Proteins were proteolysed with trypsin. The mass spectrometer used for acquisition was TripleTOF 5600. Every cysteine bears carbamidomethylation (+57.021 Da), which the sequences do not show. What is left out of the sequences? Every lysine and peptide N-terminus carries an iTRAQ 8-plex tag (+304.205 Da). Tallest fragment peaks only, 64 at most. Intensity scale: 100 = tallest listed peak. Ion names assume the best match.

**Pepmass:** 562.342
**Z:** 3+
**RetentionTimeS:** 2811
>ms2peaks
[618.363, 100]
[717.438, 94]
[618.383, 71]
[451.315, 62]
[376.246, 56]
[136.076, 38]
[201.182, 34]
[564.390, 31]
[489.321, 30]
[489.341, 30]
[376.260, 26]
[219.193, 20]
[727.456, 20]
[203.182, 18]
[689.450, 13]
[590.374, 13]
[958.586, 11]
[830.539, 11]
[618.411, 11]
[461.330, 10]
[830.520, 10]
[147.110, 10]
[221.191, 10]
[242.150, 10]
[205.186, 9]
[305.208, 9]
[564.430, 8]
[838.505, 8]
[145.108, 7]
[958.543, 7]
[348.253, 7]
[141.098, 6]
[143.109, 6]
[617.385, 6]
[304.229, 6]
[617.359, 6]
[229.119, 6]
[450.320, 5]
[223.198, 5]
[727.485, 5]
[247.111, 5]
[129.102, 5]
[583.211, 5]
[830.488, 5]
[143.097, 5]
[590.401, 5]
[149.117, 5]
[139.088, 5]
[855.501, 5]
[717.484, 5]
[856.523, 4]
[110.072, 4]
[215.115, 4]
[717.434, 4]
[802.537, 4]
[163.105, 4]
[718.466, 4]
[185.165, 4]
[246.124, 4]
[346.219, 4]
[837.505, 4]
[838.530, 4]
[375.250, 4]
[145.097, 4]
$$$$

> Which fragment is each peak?
- 451.32: y_1 +K
- 564.39: y_2 +L
- 727.46: y_3 +Y
- 855.50: y_4 +Q
- 376.25: b_1 +A
- 489.34: b_2 +L
- 618.38: b_3 +E
- 717.44: b_4 +V
- 830.52: b_5 +I
- 958.59: b_6 +Q
- 837.51: y_4-H2O
- 838.51: y_4-NH3
- 348.25: a_1
- 461.33: a_2
- 590.37: a_3
- 689.45: a_4
- 802.54: a_5
- 229.12: internal EV
- 242.15: internal IQ
- 136.08: imm(Y)
- 305.21: cleaved tag

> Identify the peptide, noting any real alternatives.
- ALEVIQYLK (confidence 0.99)

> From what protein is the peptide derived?
HP domain-containing protein (Ahy_A06g026783, A0A445CLM5), residues 177 to 185 (shared; other genes: 4).